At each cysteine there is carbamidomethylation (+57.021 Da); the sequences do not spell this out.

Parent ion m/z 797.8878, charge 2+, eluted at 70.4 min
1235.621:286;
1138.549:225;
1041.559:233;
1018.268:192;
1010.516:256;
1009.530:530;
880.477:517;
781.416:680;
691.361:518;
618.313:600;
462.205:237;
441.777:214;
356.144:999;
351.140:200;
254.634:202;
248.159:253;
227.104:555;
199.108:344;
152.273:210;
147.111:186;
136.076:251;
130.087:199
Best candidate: [Gln->pyro-Glu]-QFTPEEVSSM[Oxidation]VLTK (99%)
Modified residues: cyclisation to pyroglutamate on the N-terminus and oxidation on M10; Calculated monoisotopic mass: 1593.7596 Da; Intensity explained: 68%; Bond coverage: 7 of 13; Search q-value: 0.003; Measured neutral mass: 1593.761 Da
Matched peaks: 130.087 y1-NH3 | 147.111 y1 | 199.108 int(TP) | 227.104 int(PE) | 248.159 y2 | 356.144 int(PEE) | 618.313 y11^2 | 781.416 y7 | 880.477 y8 | 1009.530 y9 | 1138.549 y10 | 1235.621 y11

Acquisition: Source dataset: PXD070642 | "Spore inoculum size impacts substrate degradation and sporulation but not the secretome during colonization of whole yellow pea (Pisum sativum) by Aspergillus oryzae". Species in the dataset: Lathyrus oleraceus and Aspergillus oryzae RIB40. Aqueous extracts of colonized peas; SDC lysis, TCEP/CAA reduction-alkylation, Lys-C/trypsin digestion, C18 cleanup; nanoLC C18 85 min gradient, Orbitrap Exploris 480 DDA HCD, technical triplicates. The sample: material: aqueous extract of colonized pea; time: 7 days; medium: whole yellow pea (solid-state fermentation). Peptides were generated by digestion with trypsin. Measurements were performed with Orbitrap Exploris 480 as the instrument.